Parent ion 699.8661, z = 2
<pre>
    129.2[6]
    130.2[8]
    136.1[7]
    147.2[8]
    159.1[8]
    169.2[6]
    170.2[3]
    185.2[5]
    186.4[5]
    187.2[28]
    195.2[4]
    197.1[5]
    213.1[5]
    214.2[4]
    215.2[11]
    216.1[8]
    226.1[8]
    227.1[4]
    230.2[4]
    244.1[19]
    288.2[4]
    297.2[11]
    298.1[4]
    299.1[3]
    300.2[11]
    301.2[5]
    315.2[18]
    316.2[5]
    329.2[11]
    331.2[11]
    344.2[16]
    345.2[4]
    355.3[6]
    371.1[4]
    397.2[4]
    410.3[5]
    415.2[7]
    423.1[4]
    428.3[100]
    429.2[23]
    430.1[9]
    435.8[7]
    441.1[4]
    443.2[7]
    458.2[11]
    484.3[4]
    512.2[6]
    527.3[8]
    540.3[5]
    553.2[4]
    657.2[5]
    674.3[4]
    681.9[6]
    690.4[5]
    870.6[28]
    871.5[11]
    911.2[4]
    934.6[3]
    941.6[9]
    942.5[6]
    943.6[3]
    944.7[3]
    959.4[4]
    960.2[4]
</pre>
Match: DVNEAPVFVPPSK
Assignment confidence: 98%
PTMs: none; Chemical formula: C64H99N15O20; Precursor error: -1.0 ppm; Bond coverage: 9 of 12; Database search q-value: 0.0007; Protein: Cadherin-3 (Cdh3, P10287)
Explained peaks: [(147.2, "y1"), (331.2, "y3"), (428.3, "y4"), (527.3, "y5"), (674.3, "y6"), (870.6, "y8"), (435.8, "y8^2"), (941.6, "y9"), (215.2, "b2"), (329.2, "b3"), (458.2, "b4"), (129.2, "y1-H2O"), (130.2, "y1-NH3"), (410.3, "y4-H2O"), (197.1, "b2-H2O"), (441.1, "b4-NH3"), (512.2, "b5-NH3"), (187.2, "a2"), (429.2, "y4 M+1"), (871.5, "y8 M+1"), (942.5, "y9 M+1")]

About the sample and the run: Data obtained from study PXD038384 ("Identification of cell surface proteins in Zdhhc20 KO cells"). Derived from Mus musculus. Proteins were proteolysed with trypsin. Spectra were recorded on Orbitrap Fusion Lumos using HCD fragmentation. Fragment masses are of low resolution, good to about 0.5 m/z.